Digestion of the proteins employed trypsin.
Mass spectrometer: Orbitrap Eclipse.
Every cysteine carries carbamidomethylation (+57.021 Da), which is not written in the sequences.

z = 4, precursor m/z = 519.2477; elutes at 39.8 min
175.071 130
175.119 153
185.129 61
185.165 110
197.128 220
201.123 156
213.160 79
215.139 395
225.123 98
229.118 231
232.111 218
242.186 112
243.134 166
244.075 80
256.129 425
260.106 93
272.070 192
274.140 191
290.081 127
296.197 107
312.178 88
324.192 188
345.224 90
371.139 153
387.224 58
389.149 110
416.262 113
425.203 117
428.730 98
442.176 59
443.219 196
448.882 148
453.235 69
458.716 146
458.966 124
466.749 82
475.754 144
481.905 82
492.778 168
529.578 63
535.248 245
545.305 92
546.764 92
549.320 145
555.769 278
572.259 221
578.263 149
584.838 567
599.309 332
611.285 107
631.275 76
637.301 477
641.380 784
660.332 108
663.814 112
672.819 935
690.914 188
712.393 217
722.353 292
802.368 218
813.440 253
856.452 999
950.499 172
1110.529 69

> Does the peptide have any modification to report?
No reportable modification.

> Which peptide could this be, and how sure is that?
ELVECVAYCHTLGVMHR
Confidence: firm

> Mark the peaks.
672.82 = y11^2 | 637.30 = y10^2 | 215.14 = a2 | 599.31 = y5 | 722.35 = y12^2 | 555.77 = y9^2 | 813.44 = y7 | 535.25 = y13^3 | 229.12 = int VE | 232.11 = int CV-CO | 802.37 = y13^2 | 712.39 = y6 | 443.22 = y3 | 272.07 = int EC-H2O | 324.19 = b3-H2O | 950.50 = y8 | 243.13 = b2 | 201.12 = int VE-CO | 371.14 = int VEC-H2O | 175.12 = y1 | 578.26 = y14^3 | 448.88 = y11^3 | 458.72 = y15^4 | 475.75 = y8^2 | 290.08 = int EC | 458.97 = y15^4+i | 425.20 = y10^3 | 663.81 = y11-H2O^2 | 389.15 = int VEC | 185.17 = int LV-CO | 611.29 = y15^3 | 225.12 = b2-H2O | 260.11 = int CV | 546.76 = y9-H2O^2 | 312.18 = y2 | 481.91 = y12^3 | 466.75 = y8-H2O^2 | 213.16 = int LV | 631.28 = b5 | 1110.53 = y9 | 453.24 = b4-H2O